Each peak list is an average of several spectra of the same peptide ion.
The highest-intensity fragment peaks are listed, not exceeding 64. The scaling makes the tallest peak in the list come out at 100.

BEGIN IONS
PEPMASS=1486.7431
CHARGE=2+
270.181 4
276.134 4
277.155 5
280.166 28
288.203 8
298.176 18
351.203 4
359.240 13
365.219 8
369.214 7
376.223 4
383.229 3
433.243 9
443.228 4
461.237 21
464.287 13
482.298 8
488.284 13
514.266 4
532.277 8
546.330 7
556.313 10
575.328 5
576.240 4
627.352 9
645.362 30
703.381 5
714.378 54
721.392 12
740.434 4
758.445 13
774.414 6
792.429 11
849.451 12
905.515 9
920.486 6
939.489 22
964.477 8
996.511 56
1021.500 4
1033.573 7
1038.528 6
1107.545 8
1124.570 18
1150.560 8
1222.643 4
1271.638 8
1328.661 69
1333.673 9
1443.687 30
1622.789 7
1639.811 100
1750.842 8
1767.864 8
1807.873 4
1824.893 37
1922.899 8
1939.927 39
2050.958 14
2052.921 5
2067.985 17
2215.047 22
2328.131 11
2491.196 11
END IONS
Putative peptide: AIPTVYLFQN(+0.98)GQPVDGFQGPQPEEAIR
Match confidence: very high
Intensity explained: 85%
Backbone bonds with an ion: 19 of 26
From protein: Chaperedoxin (cnoX, P77395)
Residues: 77-103
Species: Escherichia coli
Stretches of unproven order: A1-T4, P13-V14, P20-Q21, P22-E23, I26-R27
Fragment ions:
y2: 288.203
y3: 359.240
y4: 488.284
y6: 714.378
y8: 939.489
y9: 996.511
y10: 1124.570
y11: 1271.638
y12: 1328.661
y13: 1443.687
y15: 1639.811
y16: 1767.864
y17: 1824.893
y18: 1939.927
y19: 2067.985
y20: 2215.047
y21: 2328.131
y22: 2491.196
b4: 383.229
b5: 482.298
b6: 645.362
b7: 758.445
b8: 905.515
b9: 1033.573
b12: 1333.673
y10-NH3: 1107.545
y15-NH3: 1622.789
y16-NH3: 1750.842
y17-NH3: 1807.873
y18-NH3: 1922.899
y19-NH3: 2050.958
b4-H2O: 365.219
b5-H2O: 464.287
b6-H2O: 627.352
b7-H2O: 740.434
int FQ: 276.134
int YL: 277.155
int PTV-H2O: 280.166
int PTV: 298.176
int VYL: 376.223
int PTVY: 461.237
int PTVYLF: 721.392

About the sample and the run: Organism(s): Escherichia coli. Fragmentation by HCD.